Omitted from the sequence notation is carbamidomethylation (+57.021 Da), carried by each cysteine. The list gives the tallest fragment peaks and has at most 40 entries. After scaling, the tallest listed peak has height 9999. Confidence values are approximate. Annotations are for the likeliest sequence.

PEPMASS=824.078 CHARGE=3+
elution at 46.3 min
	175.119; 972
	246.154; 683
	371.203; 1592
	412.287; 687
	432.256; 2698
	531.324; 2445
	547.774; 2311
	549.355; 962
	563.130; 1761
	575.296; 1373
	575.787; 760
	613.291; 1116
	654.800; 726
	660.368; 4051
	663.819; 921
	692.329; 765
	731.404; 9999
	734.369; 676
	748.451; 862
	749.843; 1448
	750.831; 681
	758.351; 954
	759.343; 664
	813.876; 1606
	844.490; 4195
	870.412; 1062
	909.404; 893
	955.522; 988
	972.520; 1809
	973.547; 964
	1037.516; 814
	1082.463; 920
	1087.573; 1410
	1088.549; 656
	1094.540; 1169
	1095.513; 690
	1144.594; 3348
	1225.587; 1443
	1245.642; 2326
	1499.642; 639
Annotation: y(7) at 731.40; y(8) at 844.49; y(6) at 660.37; y(11) at 1144.59; y(4) at 432.26; y(5) at 531.32; y(12) at 1245.64; b(10)²⁺ at 547.77; b(15)²⁺ at 813.88; b(14)²⁺ at 749.84; b(11) at 1225.59; y(10) at 1087.57; b(10) at 1094.54; b(11)²⁺ at 613.29; b(16)²⁺ at 870.41; y(9)-NH3 at 955.52; y(1) at 175.12; b(5) at 549.36; b(12)²⁺ at 663.82; b(7) at 748.45; b(9) at 1037.52; b(13)²⁺ at 692.33; b(4) at 412.29; y(2) at 246.15
Rank 1: KAVLHQACEGMTGDQLAEVSVAR [0.99]
Modified residues: only the fixed ones
Chemical formula: C102H172N32O35S2
Calculated monoisotopic mass: 2469.2104 Da
Bond coverage: 16 of 22
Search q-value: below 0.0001
Taxon: Ectocarpus siliculosus
Measured neutral mass: 2469.212 Da

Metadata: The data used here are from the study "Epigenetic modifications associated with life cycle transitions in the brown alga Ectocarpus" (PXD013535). Organism of origin: Ectocarpus siliculosus. Sample conditions: strain: Ec32; material: histones from isolated nuclei; extract: acid-extracted histones, SDS-PAGE gel band, protease digest. Digestion enzyme: trypsin. Data were collected with HCD fragmentation on Q Exactive HF-X.